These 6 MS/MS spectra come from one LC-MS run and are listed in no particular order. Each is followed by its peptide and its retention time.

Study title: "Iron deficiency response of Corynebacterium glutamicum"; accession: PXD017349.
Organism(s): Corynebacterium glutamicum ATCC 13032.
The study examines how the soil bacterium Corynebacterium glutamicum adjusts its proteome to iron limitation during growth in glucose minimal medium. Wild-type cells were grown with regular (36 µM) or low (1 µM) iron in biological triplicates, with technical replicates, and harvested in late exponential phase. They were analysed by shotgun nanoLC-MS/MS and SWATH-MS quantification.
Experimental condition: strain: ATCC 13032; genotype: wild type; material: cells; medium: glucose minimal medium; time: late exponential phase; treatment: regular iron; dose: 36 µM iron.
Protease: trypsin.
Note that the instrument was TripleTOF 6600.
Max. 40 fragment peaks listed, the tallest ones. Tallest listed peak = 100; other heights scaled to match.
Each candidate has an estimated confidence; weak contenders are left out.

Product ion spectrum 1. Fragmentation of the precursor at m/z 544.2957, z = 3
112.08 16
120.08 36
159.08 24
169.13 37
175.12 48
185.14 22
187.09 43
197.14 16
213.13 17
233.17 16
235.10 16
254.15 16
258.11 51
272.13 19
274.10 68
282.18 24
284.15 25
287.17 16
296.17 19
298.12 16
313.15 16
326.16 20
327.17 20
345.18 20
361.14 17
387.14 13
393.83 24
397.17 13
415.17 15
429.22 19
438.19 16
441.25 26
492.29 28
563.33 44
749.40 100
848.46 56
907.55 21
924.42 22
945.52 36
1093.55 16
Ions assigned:
  749.40 y(7)
  274.10 b(3)
  848.46 y(8)
  175.12 y(1)
  563.33 y(5)
  120.08 imm(F)
  945.52 y(9)
  492.29 y(4)
  159.08 b(2)
  254.15 internal PVG
Best hit: TGDVLSIPVGEAFLGR (secure)
RT (min): 81.2

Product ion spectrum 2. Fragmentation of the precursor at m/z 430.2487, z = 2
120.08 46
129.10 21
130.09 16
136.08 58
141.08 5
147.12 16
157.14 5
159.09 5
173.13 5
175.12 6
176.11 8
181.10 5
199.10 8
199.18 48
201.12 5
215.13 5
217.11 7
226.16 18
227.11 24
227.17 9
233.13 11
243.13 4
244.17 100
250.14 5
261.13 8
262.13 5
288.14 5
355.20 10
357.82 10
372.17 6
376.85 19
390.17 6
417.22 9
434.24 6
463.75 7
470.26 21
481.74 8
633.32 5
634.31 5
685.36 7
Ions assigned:
  244.17 y(2)
  136.08 imm(Y)
  199.18 a(2)
  129.10 y(1)-H2O
  470.26 y(4)
  226.16 y(2)-H2O
  130.09 y(1)-NH3
  355.20 y(3)-H2O
  227.17 b(2)
  390.17 internal YPE
  633.32 y(5)
Best hit: LLYPEPK (probable)
RT (min): 34.1

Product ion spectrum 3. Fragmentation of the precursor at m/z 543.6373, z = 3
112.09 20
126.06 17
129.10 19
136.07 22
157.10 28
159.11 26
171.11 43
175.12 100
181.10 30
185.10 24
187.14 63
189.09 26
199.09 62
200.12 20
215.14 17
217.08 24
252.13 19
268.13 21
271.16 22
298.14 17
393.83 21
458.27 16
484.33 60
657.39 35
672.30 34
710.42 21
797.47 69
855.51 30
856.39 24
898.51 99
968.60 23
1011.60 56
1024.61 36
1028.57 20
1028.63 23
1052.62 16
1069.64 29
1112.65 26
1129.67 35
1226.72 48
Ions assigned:
  175.12 y(1)
  898.51 y(8)-NH3
  797.47 y(7)-NH3
  187.14 internal TI-CO
  484.33 y(4)
  1011.60 y(9)-NH3
  1226.72 y(11)
  657.39 y(12)++
  1129.67 y(10)
  189.09 a(2)
  1112.65 y(10)-NH3
  217.08 b(2)
  1028.63 y(9)
  710.42 y(6)-NH3
  215.14 internal TI
  298.14 b(3)-H2O
  458.27 y(8)++
Best hit: ESVSPTITSSRPVLR (secure)
RT (min): 39.3

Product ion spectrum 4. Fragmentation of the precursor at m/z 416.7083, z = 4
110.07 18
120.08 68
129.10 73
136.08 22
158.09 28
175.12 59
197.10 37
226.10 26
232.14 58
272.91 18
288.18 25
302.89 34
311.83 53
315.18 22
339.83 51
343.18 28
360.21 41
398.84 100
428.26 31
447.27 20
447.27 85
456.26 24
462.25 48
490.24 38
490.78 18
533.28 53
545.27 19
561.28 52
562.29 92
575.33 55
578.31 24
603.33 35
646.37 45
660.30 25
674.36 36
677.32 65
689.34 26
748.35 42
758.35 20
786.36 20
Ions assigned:
  562.29 y(5)
  447.27 y(4)
  120.08 imm(F)
  677.32 y(6)
  175.12 y(1)
  232.14 y(2)
  575.33 a(5)
  646.37 a(6)
  748.35 y(7)
  674.36 b(6)
  603.33 b(5)
  428.26 a(4)
  158.09 y(1)-NH3
  456.26 b(4)
  545.27 y(5)-NH3
Best hit: LGREFAQNADDSKGR (secure)
RT (min): 15.2

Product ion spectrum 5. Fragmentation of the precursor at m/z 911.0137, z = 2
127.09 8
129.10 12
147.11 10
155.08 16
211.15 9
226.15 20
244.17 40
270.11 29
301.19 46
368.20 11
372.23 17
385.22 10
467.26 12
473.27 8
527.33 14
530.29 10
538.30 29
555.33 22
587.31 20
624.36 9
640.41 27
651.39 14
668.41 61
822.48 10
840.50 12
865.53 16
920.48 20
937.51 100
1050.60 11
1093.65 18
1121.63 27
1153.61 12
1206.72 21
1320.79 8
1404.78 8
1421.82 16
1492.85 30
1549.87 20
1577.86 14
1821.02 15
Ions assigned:
  937.51 b(9)
  668.41 b(6)
  301.19 y(3)
  244.17 y(2)
  538.30 b(5)-NH3
  1121.63 b(11)
  640.41 a(6)
  555.33 b(5)
  587.31 y(7)
  1549.87 a(17)
  920.48 b(9)-NH3
  226.15 y(2)-H2O
  372.23 y(4)
  1821.02 prec
  651.39 b(6)-NH3
  1577.86 b(17)
  527.33 a(5)
  1153.61 y(13)
  129.10 y(1)-H2O
  467.26 b(4)-NH3
  1050.60 b(10)
  368.20 b(3)-NH3
  147.11 y(1)
  822.48 b(8)
  385.22 b(3)
  530.29 y(6)
  473.27 y(5)
Best hit: RVEVALPGDLALGGTAGPK (secure)
RT (min): 68.0

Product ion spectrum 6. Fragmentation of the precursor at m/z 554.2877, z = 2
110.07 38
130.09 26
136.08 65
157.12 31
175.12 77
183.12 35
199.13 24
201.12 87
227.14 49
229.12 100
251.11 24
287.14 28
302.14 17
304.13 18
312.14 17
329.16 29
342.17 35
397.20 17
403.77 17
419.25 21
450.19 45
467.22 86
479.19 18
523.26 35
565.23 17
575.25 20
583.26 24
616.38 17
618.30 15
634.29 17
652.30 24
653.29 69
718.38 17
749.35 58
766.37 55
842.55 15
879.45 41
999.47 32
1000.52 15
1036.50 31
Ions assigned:
  229.12 b(2)
  201.12 a(2)
  467.22 y(3)
  175.12 y(1)
  653.29 y(5)
  136.08 imm(Y)
  749.35 y(6)-NH3
  766.37 y(6)
  450.19 y(3)-NH3
  879.45 y(7)
  565.23 y(4)-NH3
Best hit: IDILADYER (secure)
RT (min): 60.2